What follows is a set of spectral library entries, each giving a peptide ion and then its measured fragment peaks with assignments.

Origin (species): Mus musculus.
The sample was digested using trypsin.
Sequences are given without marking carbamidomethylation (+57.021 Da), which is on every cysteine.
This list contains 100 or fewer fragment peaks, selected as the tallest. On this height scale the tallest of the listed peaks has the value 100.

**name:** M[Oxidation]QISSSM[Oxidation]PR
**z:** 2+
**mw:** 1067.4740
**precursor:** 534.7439
101.071   10 = imm Q; 102.055   7; 110.071   23; 129.102   45; 130.086   17; 136.075   14; 143.118   7; 143.589   7; 147.112   23; 159.076   9
165.069   75; 171.149   7; 175.118   27 = y1; 184.070   11; 185.165   9; 195.088   16; 212.102   21 = b2-CH4SO; 213.278   8; 244.167   8; 247.106   9
251.150   9; 255.146   12 = y2-NH3; 259.073   18 = b2-NH3; 262.154   8; 265.117   11; 272.170   14 = y2; 276.100   54 = b2; 278.964   7; 308.155   8; 325.186   14 = b3-CH4SO
389.185   28 = b3; 405.209   7; 406.212   14; 437.222   8; 446.235   19; 470.235   11; 470.304   15; 470.726   14; 502.736   13; 506.238   16 = y4
517.227   13; 529.276   8 = y5-CH4SO; 590.778   9; 593.270   25 = y5; 616.303   66 = y6-CH4SO; 680.303   100 = y6; 703.833   15; 729.386   63 = y7-CH4SO; 738.497   7; 776.354   18 = y7-NH3
793.388   62 = y7; 840.423   9; 855.413   10; 904.412   12 = y8-NH3; 931.415   12
$$$$
Confidence: 0.99